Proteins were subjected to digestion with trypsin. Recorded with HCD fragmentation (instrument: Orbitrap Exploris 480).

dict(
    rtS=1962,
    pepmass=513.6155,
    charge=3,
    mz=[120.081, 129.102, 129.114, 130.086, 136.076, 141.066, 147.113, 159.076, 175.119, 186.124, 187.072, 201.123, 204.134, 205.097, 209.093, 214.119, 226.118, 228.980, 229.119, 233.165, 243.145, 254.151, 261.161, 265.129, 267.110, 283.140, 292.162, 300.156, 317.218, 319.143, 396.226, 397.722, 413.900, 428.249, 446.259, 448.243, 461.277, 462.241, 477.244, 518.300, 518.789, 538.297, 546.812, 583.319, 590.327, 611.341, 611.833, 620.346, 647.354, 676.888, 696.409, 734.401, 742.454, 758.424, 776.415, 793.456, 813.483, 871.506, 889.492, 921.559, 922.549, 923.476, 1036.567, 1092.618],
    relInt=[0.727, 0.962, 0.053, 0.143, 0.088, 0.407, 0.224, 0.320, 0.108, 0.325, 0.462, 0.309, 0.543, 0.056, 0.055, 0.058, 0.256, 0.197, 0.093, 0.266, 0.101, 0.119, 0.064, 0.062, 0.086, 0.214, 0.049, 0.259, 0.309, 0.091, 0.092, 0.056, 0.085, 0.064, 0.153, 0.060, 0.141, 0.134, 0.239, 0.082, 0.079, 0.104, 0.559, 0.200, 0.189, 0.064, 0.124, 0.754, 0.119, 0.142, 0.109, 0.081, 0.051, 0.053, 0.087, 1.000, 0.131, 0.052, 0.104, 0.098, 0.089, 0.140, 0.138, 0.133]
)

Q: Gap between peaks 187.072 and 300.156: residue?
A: For a gap of 113.084, the match is leucine or isoleucine (L/I), with residue mass 113.084.

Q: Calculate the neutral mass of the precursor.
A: Mass (neutral) 1537.825 Da, computed as (m/z − 1.00728) × 3.

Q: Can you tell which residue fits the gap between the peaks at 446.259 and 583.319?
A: The observed gap, 137.060, agrees with the residue mass of histidine (H), 137.059.

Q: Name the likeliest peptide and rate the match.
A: ADLFGNKPLHEIGK
ID confidence: very strong

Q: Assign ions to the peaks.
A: {"immonium F": 120.081, "y1-H2O": 129.102, "y1-NH3": 130.086, "y1": 147.113, "a2": 159.076, "y2-H2O": 186.124, "b2": 187.072, "int. DL-CO": 201.123, "y2": 204.134, "int. FG": 205.097, "int. DL": 229.119, "int. LF-CO": 233.165, "int. NK": 243.145, "int. LF": 261.161, "int. HE": 267.110, "y5^2+": 292.162, "b3": 300.156, "y3": 317.218, "int. FGN": 319.143, "y11^3+": 413.900, "y4-H2O": 428.249, "y4": 446.259, "y8^2+": 461.277, "int. PLHE": 477.244, "y9^2+": 518.300, "y10^2+": 546.812, "y5": 583.319, "int. PLHEI": 590.327, "y11-H2O^2+": 611.341, "y11-NH3^2+": 611.833, "y11^2+": 620.346, "int. PLHEIG": 647.354, "y12^2+": 676.888, "y6": 696.409, "y13^2+": 734.401, "y7": 793.456, "y8": 921.559, "y10": 1092.618}